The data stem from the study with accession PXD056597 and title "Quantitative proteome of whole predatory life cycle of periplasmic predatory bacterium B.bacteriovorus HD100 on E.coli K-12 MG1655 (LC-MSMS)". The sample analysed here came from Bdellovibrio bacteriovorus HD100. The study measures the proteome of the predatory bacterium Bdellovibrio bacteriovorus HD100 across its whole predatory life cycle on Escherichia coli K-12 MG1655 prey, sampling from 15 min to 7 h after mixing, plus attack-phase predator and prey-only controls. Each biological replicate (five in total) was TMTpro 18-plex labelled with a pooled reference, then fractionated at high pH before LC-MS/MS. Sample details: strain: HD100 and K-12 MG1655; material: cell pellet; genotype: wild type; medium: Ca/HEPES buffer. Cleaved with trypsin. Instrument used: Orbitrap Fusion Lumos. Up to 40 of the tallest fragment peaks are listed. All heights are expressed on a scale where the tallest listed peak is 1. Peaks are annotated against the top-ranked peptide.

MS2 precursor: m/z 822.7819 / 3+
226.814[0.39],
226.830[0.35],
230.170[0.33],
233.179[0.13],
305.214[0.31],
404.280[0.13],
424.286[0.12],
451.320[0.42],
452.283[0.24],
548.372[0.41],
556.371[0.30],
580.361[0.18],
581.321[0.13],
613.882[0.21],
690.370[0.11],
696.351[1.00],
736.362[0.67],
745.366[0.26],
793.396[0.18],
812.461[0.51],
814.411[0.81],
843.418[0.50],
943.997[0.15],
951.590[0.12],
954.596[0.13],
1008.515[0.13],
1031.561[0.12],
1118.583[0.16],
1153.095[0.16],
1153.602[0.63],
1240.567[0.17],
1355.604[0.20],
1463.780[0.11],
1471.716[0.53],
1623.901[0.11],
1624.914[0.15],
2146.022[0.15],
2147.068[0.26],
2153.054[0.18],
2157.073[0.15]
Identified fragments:
305.21 whole tag
424.29 a1
451.32 y1
452.28 b1
556.37 y4(2+)
580.36 y2
581.32 b2
613.88 y5(2+)
696.35 b3
812.46 y9(2+)
843.42 b4
944.00 b11(2+)
1008.52 b12(2+)
1240.57 b8
1355.60 b9
1623.90 y9
1624.91 y9 isotope
Best match: [TMTpro]-FEDFPGQDDVK[TMTpro]EK[TMTpro]
Confidence: almost certain
Formula: C93[13C]21H175N19[15N]6O34 | Share of listed intensity explained: 43% | Bonds covered: 8 of 12 | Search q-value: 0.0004 | Order taken from the database: P5-D8, V10-K11